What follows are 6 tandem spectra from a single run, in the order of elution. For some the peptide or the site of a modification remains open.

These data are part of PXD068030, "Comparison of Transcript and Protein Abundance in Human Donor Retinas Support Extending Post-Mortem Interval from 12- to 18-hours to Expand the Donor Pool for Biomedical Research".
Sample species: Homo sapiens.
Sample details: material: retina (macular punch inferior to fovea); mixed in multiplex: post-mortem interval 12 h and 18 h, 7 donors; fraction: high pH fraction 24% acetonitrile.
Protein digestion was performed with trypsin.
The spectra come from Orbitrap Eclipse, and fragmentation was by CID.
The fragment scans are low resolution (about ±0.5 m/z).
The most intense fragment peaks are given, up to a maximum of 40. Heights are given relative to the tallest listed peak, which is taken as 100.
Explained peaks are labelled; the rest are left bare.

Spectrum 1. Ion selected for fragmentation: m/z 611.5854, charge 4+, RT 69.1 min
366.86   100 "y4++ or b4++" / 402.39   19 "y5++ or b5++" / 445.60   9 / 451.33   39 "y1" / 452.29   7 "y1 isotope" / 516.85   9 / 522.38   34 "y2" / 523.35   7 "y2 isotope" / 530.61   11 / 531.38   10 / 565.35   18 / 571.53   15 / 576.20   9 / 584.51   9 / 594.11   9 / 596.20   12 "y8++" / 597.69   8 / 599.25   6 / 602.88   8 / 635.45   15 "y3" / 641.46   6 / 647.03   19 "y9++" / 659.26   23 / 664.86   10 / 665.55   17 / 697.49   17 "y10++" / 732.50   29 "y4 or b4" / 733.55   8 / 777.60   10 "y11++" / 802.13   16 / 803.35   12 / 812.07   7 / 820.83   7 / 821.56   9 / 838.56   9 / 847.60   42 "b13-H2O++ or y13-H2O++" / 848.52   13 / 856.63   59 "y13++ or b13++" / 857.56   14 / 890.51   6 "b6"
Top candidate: [TMTpro]-IISNASC[Carbamidomethyl]TTN[Deamidated]C[Carbamidomethyl]LAPLAK[TMTpro] [strong]
Mass error: +0.7 ppm; Explained intensity: 60%; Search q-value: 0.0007; Stretches of unproven order: I1-S6, N10-P14

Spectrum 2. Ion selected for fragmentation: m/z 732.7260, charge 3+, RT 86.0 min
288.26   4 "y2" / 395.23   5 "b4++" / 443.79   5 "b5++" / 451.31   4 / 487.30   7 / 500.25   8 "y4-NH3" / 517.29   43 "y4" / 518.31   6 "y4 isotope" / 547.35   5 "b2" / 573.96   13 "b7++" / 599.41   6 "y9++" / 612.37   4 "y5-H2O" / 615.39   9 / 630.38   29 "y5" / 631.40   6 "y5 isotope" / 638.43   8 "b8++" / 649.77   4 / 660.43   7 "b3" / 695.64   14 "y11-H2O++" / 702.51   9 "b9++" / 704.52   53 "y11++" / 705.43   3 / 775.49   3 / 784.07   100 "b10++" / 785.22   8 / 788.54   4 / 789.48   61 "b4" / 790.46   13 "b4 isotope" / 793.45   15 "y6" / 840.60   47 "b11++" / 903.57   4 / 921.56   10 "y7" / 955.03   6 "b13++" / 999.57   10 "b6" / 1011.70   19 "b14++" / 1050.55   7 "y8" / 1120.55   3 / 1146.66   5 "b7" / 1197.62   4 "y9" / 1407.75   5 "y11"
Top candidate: [TMTpro]-QNLEPLFEQYINN[Deamidated]LR [weak]; [TMTpro]-QNLEPLFEQYIN[Deamidated]NLR [very weak]

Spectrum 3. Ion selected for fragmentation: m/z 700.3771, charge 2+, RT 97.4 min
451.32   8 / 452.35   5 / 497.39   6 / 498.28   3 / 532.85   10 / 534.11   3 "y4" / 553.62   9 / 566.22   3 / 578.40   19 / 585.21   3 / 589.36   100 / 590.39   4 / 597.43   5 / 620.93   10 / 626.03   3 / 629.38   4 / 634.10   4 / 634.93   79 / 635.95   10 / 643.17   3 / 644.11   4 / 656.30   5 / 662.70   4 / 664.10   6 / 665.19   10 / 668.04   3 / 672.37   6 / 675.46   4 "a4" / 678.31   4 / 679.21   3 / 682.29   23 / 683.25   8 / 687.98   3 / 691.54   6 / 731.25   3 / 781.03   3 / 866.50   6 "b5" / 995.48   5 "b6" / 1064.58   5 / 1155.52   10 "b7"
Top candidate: [TMTpro]-LDGLYEC[Carbamidomethyl]IL [strong]
Mass error: +0.5 ppm; Explained intensity: 7%; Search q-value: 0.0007; Stretches of unproven order: L1-Y5

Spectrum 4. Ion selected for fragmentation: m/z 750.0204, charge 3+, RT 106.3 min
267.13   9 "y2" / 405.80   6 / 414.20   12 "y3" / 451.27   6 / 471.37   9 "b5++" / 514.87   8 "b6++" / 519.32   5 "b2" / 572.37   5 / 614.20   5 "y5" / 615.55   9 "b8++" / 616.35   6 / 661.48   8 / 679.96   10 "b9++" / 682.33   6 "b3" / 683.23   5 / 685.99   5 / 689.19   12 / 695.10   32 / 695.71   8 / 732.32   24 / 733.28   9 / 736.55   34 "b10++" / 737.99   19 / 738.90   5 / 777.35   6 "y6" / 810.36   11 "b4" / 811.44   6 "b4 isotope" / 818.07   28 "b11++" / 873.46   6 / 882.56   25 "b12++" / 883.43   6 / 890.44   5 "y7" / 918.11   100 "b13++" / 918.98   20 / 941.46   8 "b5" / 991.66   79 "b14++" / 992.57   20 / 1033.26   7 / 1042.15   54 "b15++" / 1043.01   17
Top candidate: [TMTpro]-DVYQMSDSQLYEAFTF [strong]
Mass error: +1.2 ppm; Explained intensity: 65%; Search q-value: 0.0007; Stretches of unproven order: D1-V2, D7-S8

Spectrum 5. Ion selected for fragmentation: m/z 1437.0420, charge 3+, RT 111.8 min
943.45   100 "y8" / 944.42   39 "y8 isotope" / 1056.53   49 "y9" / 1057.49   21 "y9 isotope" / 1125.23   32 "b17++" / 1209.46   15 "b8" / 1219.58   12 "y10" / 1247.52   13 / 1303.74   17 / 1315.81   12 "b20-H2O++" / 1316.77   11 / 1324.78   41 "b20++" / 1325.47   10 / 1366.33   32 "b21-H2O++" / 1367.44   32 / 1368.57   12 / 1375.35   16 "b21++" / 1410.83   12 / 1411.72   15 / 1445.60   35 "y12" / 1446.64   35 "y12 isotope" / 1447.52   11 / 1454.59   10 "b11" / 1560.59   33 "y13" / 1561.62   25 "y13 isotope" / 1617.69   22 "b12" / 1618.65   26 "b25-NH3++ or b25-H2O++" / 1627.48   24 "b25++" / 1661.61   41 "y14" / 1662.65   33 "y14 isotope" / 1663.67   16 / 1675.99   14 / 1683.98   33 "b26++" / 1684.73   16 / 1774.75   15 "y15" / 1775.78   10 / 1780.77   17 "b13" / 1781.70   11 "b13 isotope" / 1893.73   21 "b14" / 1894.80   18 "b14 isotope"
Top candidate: [TMTpro]-AAEYQLNDSASYYLNQLER[Deamidated]ITDPEYLPSEQDVLR [very weak]

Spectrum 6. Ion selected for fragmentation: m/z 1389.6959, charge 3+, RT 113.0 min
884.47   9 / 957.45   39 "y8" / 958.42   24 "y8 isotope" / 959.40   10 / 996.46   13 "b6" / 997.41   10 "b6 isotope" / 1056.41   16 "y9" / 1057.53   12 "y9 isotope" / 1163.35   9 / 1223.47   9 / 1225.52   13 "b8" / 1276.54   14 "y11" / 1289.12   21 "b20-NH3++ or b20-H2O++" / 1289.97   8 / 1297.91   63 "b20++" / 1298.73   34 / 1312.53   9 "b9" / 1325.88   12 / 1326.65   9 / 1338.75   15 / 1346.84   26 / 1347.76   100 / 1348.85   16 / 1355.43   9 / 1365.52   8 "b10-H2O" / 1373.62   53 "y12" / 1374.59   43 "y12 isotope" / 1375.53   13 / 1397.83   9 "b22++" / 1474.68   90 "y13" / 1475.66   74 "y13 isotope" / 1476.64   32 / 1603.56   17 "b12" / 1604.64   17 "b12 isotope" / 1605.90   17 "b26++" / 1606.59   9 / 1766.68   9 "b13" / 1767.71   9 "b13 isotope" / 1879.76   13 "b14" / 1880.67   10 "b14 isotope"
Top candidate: [TMTpro]-ASEYQLNDSAGYYLSDLER[Deamidated]LVTPGYVPTEQDVLR [moderate]; [TMTpro]-ASEYQLN[Deamidated]DSAGYYLSDLERLVTPGYVPTEQDVLR [very weak]